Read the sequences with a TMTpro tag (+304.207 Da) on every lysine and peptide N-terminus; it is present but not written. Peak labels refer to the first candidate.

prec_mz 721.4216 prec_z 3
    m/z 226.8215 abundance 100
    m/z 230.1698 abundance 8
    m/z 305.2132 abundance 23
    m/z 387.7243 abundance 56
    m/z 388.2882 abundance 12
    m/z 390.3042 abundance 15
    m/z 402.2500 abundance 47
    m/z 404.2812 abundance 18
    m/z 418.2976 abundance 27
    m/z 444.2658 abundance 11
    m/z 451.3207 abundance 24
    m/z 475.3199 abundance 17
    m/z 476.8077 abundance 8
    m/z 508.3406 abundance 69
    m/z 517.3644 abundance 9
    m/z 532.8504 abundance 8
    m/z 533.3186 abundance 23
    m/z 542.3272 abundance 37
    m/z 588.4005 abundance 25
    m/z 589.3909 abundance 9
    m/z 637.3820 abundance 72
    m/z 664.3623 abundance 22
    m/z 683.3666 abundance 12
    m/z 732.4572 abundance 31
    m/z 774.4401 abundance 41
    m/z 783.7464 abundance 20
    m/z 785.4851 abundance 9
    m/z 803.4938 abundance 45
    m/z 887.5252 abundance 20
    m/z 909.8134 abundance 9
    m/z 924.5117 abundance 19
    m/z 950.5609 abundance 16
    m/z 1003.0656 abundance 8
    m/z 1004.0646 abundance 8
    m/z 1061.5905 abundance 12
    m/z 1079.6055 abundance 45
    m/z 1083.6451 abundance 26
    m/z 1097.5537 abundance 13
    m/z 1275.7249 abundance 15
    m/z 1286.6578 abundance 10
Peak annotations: -
Peptide call: no reliable match
Neutral mass: 2161.243 Da

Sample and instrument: Protein digestion was performed with trypsin. The measurements were made on Orbitrap Fusion Lumos.